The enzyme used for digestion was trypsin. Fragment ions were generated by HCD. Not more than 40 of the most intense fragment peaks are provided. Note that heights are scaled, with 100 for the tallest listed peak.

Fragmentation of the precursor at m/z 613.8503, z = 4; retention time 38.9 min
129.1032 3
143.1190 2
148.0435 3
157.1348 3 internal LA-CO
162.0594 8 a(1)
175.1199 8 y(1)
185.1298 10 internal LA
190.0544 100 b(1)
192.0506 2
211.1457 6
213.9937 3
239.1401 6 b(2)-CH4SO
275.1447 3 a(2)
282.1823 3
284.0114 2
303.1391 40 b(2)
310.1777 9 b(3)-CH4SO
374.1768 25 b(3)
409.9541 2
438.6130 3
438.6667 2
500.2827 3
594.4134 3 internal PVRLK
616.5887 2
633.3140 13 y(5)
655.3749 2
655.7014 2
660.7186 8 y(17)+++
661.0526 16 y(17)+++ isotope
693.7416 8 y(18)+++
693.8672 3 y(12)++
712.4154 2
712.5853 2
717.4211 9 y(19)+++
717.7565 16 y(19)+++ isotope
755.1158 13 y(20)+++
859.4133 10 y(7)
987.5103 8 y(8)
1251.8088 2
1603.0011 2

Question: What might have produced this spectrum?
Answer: [+42.0106]-M[+15.9949]LAVPVRLKVGSRKPEWGTNR
Probability correct: 0.99
Lower-ranked matches: none in contention

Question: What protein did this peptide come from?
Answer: Putative uncharacterized protein ZNF436-AS1 (ZNF436-AS1, Q8NC38), residues 1 to 21.

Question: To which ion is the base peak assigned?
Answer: The signal at m/z 190.0544 corresponds to b(1), namely the first residue (M), charge 1+.

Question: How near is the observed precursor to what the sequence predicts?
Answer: m/z calculated: 613.8456. Resulting error: +7.7 ppm.

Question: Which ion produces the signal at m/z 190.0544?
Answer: m/z 190.0544 represents b(1), namely the first residue (M), charge 1+.